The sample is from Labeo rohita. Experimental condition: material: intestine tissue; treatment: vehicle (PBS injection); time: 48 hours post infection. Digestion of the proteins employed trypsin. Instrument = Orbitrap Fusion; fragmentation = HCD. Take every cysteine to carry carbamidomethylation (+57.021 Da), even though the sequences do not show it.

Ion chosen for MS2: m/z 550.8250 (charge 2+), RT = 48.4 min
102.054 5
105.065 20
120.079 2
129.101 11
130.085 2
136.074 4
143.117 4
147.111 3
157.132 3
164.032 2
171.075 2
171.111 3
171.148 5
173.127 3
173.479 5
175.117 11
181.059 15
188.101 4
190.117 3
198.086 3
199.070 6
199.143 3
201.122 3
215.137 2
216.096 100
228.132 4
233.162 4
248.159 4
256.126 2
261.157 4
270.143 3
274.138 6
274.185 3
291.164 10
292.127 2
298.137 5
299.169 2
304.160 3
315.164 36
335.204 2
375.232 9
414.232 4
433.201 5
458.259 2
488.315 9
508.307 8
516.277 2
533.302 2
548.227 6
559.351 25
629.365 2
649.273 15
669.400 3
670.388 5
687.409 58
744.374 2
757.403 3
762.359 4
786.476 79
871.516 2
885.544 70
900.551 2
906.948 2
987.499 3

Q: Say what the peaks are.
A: 175.12 y_1 +R, 274.19 y_2 +V, 375.23 y_3 +T, 488.32 y_4 +L, 559.35 y_5 +A, 687.41 y_6 +Q, 786.48 y_7 +V, 885.54 y_8 +V, 216.10 b_2 +SQ, 315.16 b_3 +V, 414.23 b_4 +V, 669.40 y_6-H2O, 670.39 y_6-NH3, 335.20 y_6-H2O 2+, 198.09 b_2-H2O, 199.07 b_2-NH3, 298.14 b_3-NH3, 188.10 a_2, 171.15 int. VV-CO, 173.13 int. TV-CO, 199.14 int. VV, 201.12 int. TV, 215.14 int. LT, 228.13 int. QV, 299.17 int. VQA

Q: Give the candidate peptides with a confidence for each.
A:
* SQVVQALTVR - 0.99

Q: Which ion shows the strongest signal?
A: It is b_2 at m/z 216.096: the first 2 residues (SQ), charge 1+.

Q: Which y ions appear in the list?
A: y1, y2, y3, y4, y5, y6, y7 and y8.

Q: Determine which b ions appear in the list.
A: b2, b3 and b4.

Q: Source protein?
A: Wiz-like isoform X1 (ROHU_003783, A0A498NUR8), residues 209 to 218 (not unique: other genes encoding it, 1).